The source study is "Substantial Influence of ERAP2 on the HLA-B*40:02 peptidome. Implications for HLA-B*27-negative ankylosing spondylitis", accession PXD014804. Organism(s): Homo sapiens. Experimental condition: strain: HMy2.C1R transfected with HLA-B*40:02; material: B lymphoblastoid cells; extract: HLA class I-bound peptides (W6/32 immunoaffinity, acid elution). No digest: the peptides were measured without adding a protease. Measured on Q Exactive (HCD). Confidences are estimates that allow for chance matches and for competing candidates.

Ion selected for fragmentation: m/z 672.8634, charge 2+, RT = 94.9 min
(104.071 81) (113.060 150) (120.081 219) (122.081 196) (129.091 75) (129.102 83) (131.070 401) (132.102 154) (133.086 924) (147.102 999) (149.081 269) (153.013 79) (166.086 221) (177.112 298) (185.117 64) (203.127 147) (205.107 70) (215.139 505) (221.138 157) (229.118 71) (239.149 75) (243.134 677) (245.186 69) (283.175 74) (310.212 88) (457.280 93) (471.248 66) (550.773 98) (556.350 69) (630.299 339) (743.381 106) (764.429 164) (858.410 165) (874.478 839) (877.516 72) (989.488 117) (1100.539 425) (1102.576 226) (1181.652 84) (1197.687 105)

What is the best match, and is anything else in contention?
IELDPRFNDIL
Probability correct: 0.99

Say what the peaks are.
132.102 y1; 245.186 y2; 874.478 y7; 243.134 b2; 471.248 b4; 1100.539 b9; 550.773 b9^2; 215.139 a2; 630.299 internal PRFND; 743.381 internal PRFNDI; 120.081 Imm-F

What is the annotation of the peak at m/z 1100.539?
Identity of m/z 1100.539: b9 - the first 9 residues (IELDPRFND), charge 1+.

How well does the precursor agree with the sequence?
m/z calculated: 672.8615. Resulting error: +2.8 ppm.